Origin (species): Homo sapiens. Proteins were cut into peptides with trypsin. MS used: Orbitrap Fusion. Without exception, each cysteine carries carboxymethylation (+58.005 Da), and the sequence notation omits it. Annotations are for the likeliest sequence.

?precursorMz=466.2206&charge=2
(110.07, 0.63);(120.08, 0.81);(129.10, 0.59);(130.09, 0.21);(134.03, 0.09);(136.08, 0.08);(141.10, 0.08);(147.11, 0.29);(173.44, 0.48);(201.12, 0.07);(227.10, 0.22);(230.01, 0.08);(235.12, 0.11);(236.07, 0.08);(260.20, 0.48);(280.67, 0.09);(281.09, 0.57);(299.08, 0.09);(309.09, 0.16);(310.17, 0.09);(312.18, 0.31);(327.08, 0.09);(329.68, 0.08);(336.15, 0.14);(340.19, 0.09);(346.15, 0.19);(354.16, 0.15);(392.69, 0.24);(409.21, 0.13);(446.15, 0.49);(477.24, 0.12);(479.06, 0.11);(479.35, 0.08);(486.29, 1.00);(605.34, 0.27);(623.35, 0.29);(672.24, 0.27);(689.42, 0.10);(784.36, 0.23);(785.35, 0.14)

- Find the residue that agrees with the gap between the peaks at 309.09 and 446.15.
  The residue mass of histidine (H) is 137.06, which matches the gap of 137.06.

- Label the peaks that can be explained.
  y(1) +K = 147.11, y(2) +L = 260.20, y(4) +PE = 486.29, y(5) +H = 623.35, y(5)++ = 312.18, y(6) +C = 784.36, y(6)++ = 392.69, b(2) +FC = 309.09, b(3) +H = 446.15, b(5) +PE = 672.24, y(1)-H2O = 129.10, y(1)-NH3 = 130.09, y(5)-H2O = 605.34, a(2) = 281.09, int PE = 227.10, int HP = 235.12, int CH = 299.08, int PEL = 340.19, int HPEL = 477.24, imm H = 110.07, imm F = 120.08

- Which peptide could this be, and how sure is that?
  FCHPELK (near certain, 98%)

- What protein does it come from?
  Collagen alpha-1(III) chain (COL3A1, P02461), residues 1267 to 1273.

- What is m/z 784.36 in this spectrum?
  The ion observed at m/z 784.36 is y(6). It represents the last 6 residues (CHPELK), charge 1+.

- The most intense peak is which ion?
  The peak at m/z 486.29 comes from y(4), that is, the last 4 residues (PELK), charge 1+.

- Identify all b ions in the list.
  b2, b3 and b5.